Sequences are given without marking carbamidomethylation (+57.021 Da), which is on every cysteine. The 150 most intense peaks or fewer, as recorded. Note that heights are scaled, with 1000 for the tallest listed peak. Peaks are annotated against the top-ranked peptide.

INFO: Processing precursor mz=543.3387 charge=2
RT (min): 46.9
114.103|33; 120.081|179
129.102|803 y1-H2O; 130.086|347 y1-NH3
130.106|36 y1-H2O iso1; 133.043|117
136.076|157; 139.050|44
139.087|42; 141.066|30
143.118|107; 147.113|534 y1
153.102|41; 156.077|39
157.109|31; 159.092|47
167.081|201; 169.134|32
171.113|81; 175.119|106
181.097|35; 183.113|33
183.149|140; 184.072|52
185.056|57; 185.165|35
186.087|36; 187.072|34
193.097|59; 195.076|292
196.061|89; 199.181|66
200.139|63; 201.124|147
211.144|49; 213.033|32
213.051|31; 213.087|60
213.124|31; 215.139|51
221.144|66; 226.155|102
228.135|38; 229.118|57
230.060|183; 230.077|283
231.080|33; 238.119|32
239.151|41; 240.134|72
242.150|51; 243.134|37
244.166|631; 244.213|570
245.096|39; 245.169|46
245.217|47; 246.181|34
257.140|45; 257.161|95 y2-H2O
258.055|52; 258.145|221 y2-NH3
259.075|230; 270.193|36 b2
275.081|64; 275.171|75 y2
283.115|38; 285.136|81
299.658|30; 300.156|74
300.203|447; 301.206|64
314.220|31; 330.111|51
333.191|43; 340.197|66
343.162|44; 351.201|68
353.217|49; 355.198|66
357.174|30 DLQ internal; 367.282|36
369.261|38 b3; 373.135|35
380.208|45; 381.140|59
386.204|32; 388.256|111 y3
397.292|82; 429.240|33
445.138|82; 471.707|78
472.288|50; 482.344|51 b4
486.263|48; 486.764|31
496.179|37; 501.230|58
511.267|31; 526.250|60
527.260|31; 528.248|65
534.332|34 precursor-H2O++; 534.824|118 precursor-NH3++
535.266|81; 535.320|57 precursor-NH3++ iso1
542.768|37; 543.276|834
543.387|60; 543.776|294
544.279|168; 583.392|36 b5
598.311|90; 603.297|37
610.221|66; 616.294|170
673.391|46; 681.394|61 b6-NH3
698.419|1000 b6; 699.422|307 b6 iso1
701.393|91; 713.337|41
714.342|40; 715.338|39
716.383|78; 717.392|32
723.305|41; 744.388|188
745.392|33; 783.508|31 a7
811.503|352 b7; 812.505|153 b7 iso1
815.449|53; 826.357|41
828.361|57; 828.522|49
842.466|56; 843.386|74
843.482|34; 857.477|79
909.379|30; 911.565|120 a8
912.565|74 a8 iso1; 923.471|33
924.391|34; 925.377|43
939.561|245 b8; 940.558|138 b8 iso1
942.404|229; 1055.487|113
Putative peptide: RLVLTDLQK (99%)
PTMs: none
Formula: C48H88N14O14
Calculated mass: 1084.6604 Da
Share of listed intensity explained: 32%
Backbone bonds with an ion: 7 of 8
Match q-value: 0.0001
Protein: Cortexillin, putative (EHI_104560, B1N341)
Residues: 299-307
Likely also present: EM[Oxidation]ADIINDDHQWK [z=3] - y2 333.191, y4 598.311, y5 713.337, y6 828.361, y7 942.404, y8 1055.487

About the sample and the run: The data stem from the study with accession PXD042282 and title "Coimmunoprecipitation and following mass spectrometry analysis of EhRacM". The sample is from Entamoeba histolytica HM-1:IMSS. Sample details: strain: HM-1:IMSS; material: trophozoites; genotype: HA-EhRacM overexpression; treatment: DSP crosslinking; medium: BIS medium; extract: anti-HA co-immunoprecipitation eluate. Cleaved with trypsin. Acquisition was done on Orbitrap Fusion Lumos.